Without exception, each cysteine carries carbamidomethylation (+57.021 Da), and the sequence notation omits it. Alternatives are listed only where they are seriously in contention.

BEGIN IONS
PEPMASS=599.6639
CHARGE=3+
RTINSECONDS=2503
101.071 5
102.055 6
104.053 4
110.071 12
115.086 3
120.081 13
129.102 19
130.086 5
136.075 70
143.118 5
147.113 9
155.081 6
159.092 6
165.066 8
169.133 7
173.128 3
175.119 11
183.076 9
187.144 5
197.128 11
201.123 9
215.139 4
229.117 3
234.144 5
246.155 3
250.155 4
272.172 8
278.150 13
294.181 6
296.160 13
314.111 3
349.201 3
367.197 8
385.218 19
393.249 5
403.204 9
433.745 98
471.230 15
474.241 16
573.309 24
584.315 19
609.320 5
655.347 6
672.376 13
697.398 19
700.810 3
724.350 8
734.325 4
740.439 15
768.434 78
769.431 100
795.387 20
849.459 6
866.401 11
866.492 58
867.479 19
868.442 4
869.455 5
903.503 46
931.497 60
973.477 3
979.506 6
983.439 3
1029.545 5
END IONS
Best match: ARGADILAYPPVVAGGNR
Certainty: 99%
Runners-up: none found
Chemical formula: C79H129N25O23 | Monoisotopic mass: 1795.9693 Da | Precursor error: +0.3 ppm | Intensity explained: 67% | Backbone bonds with an ion: 11 of 17 | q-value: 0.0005 | From protein: Xaa-Pro aminopeptidase 3 (XPNPEP3, Q9NQH7) | Residues the ladder does not order: A1-D5, G15-N17
Assigned peaks:
mz,ion
175.12,y1
403.20,y4
474.24,y5
573.31,y6
672.38,y7
769.43,y8
385.22,y8²⁺
433.75,y9²⁺
1029.55,y10
471.23,b5
584.32,b6
697.40,b7
349.20,b7²⁺
768.43,b8
931.50,b9
655.35,y7-NH3
849.46,y9-NH3
740.44,a8
903.50,a9
169.13,internal PV-CO
197.13,internal PV
201.12,internal DI-CO
229.12,internal DI
294.18,internal PPV
393.25,internal PPVV
136.08,immonium Y

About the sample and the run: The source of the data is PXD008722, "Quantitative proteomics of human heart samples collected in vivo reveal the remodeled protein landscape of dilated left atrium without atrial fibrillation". Source species: Homo sapiens. Experimental condition: material: right atrium biopsy; clinical group: mitral valve regurgitation; fraction: 4. Enzyme: trypsin. Mass spectrometer Q Exactive, fragmentation HCD.